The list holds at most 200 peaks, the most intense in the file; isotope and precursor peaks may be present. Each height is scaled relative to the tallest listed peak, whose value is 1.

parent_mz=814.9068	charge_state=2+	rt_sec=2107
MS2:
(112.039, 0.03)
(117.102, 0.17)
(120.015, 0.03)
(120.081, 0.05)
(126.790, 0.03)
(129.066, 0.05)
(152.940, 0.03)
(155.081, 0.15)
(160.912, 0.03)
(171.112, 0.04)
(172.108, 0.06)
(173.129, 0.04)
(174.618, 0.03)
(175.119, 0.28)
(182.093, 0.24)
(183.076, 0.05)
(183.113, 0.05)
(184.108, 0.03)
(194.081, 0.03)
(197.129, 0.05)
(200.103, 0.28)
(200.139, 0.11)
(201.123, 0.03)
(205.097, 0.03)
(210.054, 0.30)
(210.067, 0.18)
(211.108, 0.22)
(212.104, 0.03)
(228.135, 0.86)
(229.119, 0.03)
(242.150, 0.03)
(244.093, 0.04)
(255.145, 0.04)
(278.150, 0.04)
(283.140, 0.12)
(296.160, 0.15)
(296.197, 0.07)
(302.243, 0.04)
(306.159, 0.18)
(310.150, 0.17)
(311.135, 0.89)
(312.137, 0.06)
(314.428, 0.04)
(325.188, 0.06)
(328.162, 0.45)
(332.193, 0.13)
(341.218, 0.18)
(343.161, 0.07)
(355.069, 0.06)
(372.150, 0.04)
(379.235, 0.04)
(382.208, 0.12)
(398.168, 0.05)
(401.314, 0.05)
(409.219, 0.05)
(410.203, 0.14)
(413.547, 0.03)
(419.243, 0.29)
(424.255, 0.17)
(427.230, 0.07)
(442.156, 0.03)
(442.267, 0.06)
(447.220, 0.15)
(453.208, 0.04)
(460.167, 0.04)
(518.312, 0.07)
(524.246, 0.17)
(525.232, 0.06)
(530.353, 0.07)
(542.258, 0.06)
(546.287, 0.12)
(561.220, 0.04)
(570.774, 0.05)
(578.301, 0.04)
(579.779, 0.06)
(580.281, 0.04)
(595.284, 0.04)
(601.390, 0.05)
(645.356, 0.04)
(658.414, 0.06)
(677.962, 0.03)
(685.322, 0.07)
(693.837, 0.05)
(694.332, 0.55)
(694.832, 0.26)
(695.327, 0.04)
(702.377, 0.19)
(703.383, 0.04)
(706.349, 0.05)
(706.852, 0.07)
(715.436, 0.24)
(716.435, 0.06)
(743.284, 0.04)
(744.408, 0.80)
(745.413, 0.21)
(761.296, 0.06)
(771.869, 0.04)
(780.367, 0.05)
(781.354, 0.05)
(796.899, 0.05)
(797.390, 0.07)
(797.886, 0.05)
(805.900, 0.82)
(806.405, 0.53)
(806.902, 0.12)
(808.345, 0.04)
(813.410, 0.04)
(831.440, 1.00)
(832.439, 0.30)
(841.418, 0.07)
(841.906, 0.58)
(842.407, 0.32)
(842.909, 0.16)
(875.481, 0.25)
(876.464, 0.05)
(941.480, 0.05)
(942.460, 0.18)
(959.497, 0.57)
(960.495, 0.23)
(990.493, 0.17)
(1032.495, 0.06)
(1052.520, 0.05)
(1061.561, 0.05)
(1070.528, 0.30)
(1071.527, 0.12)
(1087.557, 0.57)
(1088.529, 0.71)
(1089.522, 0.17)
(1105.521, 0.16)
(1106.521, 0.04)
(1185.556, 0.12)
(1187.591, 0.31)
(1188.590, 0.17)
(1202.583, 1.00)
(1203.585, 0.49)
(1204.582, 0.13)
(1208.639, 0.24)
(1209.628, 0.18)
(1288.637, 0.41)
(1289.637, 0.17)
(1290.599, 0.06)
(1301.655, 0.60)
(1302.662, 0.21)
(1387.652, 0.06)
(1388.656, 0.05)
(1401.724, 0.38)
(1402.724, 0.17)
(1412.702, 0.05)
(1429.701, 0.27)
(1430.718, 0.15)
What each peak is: y1 +R (175.12), y2 +M (306.16), y3 +L (419.24), y4 +V (518.31), y6 +PE (744.41), y7 +S (831.44), y8 +Q (959.50), y9 +Q (1087.56), y10 +D (1202.58), y11 +V (1301.66), y12 +Q (1429.70), b2 +QA (200.10), b3 +Q (328.16), b4 +V (427.23), b5 +D (542.26), y8-H2O (941.48), y9-NH3 (1070.53), y10-NH3 (1185.56), y12-H2O(2+) (706.35), y12-NH3(2+) (706.85), b2-H2O (182.09), b2-NH3 (183.08), b3-H2O (310.15), b3-NH3 (311.14), b4-H2O (409.22), b4-NH3 (410.20), b5-H2O (524.25), b5-NH3 (525.23), b7-H2O (780.37), b7-NH3 (781.35), a2 (172.11), prec-H2O(2+) (805.90), internal QV-CO (200.14), internal EV-CO (201.12), internal EV-H2O (211.11), internal QV (228.14), internal EV (229.12), internal DQ (244.09), internal QVD (343.16), internal DQQ (372.15), b3-NH3 isotope (312.14), y6 isotope (745.41), prec-H2O(2+) isotope (806.41), prec-H2O(2+) 2nd isotope (806.90), y7 isotope (832.44), y8 isotope (960.50), y9-NH3 isotope (1071.53), y10 isotope (1203.59), y10 2nd isotope (1204.58), y11 isotope (1302.66)
Rank 1: QAQVDQQSPEVLMR (prob. 99%)
Precursor mass error: +0.1 ppm
Explained intensity: 55%
Backbone bonds with an ion: 11 of 13
Protein match: Slr1276 protein (slr1276, P74188)
Residues: 76-89
Precursor neutral mass: 1627.799 Da
Order not fixed by the main ion series: Q1-A2, P9-E10

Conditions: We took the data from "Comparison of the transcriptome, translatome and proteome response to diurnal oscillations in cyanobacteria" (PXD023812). Taxon: Synechocystis sp. PCC 6803 substr. GT-I. Recorded for this sample: strain: PCC 6803 substrain GT-I; material: cells; medium: BG-11; setting: turbidostat photobioreactor, artificial day-night light regime, 7% CO2. Digestion: trypsin. Acquired on Q Exactive HF with HCD.